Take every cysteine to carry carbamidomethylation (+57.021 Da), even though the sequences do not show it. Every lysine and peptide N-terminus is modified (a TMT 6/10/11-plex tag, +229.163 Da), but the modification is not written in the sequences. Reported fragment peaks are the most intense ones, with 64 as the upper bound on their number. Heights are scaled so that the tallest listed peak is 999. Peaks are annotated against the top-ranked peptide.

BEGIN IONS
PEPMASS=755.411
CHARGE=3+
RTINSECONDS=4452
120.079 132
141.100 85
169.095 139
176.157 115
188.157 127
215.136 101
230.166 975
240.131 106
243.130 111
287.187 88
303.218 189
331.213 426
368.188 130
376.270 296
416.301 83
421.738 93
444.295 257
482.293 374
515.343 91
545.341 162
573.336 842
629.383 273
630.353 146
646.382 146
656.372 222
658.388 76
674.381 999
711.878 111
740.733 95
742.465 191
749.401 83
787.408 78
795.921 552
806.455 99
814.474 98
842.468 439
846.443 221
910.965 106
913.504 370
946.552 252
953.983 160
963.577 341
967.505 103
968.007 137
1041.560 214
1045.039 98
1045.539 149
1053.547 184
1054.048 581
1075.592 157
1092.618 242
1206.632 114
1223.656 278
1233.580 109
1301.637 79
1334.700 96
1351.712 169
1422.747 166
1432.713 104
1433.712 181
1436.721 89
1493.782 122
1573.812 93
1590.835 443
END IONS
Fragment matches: {"674.381": "b4", "230.166": "whole tag", "573.336": "b3", "795.921": "y12^2", "1590.835": "y12", "842.468": "b6", "331.213": "b1", "482.293": "y6^2", "913.504": "b7", "963.577": "y6", "376.270": "y1", "1223.656": "y8", "629.383": "y3-NH3", "444.295": "b2", "946.552": "y6-NH3", "1092.618": "y7", "656.372": "b4-H2O", "846.443": "y13^2", "1041.560": "b8", "742.465": "y4-NH3", "303.218": "a1", "1351.712": "y9", "1422.747": "y10", "545.341": "a3", "1075.592": "y7-NH3", "646.382": "a4", "169.095": "PA internal", "968.007": "y15^2 13C", "120.079": "F immonium", "368.188": "PAAQ internal", "1493.782": "y11", "1206.632": "y8-NH3", "243.130": "LE internal", "711.878": "y10^2", "240.131": "PAA internal", "910.965": "y14^2", "967.505": "y15^2", "215.136": "LE-CO internal", "814.474": "a6", "1573.812": "y12-NH3", "515.343": "y2-NH3", "141.100": "PA-CO internal", "416.301": "a2", "749.401": "p-H2O^3", "1301.637": "b10", "787.408": "y12-NH3^2"}
Best hit: TLETPAAQMEGFLNRK 99%
Chemical formula: C94[13C]8H168N24[15N]2O29S
Theoretical neutral mass: 2263.2400 Da
Intensity explained: 81%
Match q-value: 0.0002
Protein match: Spectrin beta chain, non-erythrocytic 1 (Sptbn1, Q62261)
Position in protein: 2191-2206
Neutral mass: 2263.211 Da
Residues whose order the peaks leave open: G11-R15

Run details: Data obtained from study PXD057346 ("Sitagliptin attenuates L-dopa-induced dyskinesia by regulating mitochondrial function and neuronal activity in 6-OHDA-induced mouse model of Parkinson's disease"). The sample comes from Mus musculus. Sample details: run type: fraction series; material: striatum; mixed conditions: vehicle + L-dopa and sitagliptin + L-dopa; fraction: fraction 11. The proteins had been digested by trypsin. Spectra were recorded on Orbitrap Exploris 240 using HCD fragmentation.